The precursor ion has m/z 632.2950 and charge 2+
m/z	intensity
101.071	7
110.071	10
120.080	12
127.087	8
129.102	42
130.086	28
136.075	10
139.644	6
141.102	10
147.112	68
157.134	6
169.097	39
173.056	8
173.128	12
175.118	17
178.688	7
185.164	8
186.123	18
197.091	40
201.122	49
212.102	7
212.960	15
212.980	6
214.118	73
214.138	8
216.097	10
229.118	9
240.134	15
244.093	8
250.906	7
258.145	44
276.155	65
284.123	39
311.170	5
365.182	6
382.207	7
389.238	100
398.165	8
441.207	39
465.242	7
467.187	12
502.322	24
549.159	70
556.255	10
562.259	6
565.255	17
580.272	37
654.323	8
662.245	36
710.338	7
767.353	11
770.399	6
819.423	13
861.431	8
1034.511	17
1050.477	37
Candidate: VNPADGGC[Trioxidation]LLEK (0.85); alternatively another sequence or form (0.15)
Intensity explained: 64% | Cleavages seen: 9 of 11 | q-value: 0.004 | Measured neutral mass: 1262.575 Da
Fragment assignments:
mz,ion
129.102,y1-H2O
130.086,y1-NH3
141.102,internal PA-CO
147.112,y1
169.097,internal PA
173.056,internal DG
186.123,a2
197.091,b2-NH3
212.102,internal NP
214.118,b2
244.093,internal ADG
258.145,y2-H2O
276.155,y2
284.123,internal PAD
311.170,b3
365.182,b4-NH3
382.207,b4
389.238,y3
398.165,internal NPAD
502.322,y4
549.159,internal PADGGC[Trioxidation]
710.338,y6
767.353,y7
1050.477,y10

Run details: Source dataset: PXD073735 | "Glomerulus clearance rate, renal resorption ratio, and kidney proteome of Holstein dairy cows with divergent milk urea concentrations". Sample from Bos taurus. Sample details: strain: German Holstein; material: kidney cortex and medulla; medium: total mixed ration, 15% crude protein. The proteins underwent trypsin digestion. Which instrument? Q Exactive HF.